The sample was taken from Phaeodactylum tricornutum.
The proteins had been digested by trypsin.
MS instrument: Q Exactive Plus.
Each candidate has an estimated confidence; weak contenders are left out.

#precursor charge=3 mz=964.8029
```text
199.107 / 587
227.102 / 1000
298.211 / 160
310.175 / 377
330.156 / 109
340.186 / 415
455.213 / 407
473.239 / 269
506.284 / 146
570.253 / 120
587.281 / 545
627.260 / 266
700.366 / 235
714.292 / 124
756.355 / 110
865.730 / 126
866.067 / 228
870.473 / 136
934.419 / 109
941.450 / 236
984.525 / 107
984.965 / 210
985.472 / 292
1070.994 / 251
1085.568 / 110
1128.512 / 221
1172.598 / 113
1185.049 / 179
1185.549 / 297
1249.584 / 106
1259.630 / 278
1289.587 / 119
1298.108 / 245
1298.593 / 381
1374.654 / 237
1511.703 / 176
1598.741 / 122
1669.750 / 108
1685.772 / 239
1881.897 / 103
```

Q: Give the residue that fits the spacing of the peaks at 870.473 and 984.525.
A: A residue mass of 114.043, that of asparagine (N), matches the observed gap of 114.052.

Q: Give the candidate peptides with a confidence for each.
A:
  AILPELDGDSPVSSHDSSTNGLINYYK: very strong

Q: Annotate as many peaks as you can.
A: y2 at 310.175; y3 at 473.239; y4 at 587.281; y5 at 700.366; y7 at 870.473; y8 at 984.525; y9 at 1085.568; y10 at 1172.598; y11 at 1259.630; y12 at 1374.654; y13 at 1511.703; y13^2 at 756.355; y14 at 1598.741; y15 at 1685.772; y17 at 1881.897; y17^2 at 941.450; y18^2 at 984.965; y20^2 at 1070.994; y21^2 at 1128.512; y22^2 at 1185.049; y23^2 at 1249.584; y24^2 at 1298.108; y24^3 at 865.730; b3 at 298.211; y4-NH3 at 570.253; y24-NH3^2 at 1289.587; int PE-CO at 199.107; int PE at 227.102; int LPE at 340.186; int PELD at 455.213; int PELDGD at 627.260; y24^3 13C at 866.067; y18^2 13C at 985.472; y22^2 13C at 1185.549